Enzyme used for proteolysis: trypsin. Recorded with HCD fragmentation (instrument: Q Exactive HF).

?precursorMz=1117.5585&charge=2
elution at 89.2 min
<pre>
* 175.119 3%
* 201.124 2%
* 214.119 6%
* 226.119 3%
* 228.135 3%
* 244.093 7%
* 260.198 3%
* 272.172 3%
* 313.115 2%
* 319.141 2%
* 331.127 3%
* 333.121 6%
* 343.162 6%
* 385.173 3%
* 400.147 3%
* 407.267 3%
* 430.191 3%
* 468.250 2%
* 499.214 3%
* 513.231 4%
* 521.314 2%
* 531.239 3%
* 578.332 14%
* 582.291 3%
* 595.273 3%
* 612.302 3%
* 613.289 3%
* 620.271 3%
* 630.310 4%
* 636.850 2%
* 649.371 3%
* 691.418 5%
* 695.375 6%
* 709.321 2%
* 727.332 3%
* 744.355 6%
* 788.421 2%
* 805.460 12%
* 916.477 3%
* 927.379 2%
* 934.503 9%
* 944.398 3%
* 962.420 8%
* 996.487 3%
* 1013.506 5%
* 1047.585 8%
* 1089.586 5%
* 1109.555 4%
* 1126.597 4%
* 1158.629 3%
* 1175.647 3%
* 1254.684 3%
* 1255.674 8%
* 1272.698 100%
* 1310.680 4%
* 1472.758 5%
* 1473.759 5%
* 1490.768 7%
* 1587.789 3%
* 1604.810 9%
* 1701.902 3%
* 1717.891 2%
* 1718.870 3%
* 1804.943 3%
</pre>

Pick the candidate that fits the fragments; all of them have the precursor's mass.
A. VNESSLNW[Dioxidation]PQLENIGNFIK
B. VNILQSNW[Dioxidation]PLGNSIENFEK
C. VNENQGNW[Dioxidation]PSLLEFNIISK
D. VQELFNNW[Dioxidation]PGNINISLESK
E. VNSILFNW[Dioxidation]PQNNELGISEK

A, VNESSLNW[Dioxidation]PQLENIGNFIK.

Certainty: 90%
Peak identities:
y11 1272.698
y5 578.332
y7 805.460
y8 934.503
y13 1604.810
y11-NH3 1255.674
y9 1047.585
b8 962.420
NE internal 244.093
y12 1490.768
PQLENI internal 695.375
b2 214.119
NW[Dioxidation] internal 333.121
b3 343.162
b7 744.355
y6 691.418
y12-H2O iso1 1473.759
y12-H2O 1472.758
b6 630.310
b6-H2O 612.302
NES internal 331.127
b7-NH3 727.332
b5-H2O 499.214
y10 1175.647
PQLEN internal 582.291
y11-H2O 1254.684
y13-NH3 1587.789
y3 407.267
LN internal 228.135
y15 1804.943
y10-NH3 1158.629
b6-NH3 613.289
y2 260.198
b4 430.191
PQ internal 226.119
NES-H2O internal 313.115
PQLE internal 468.250
y14 1717.891
SL internal 201.124
GNF internal 319.141
y11(2+) 636.850
y4 521.314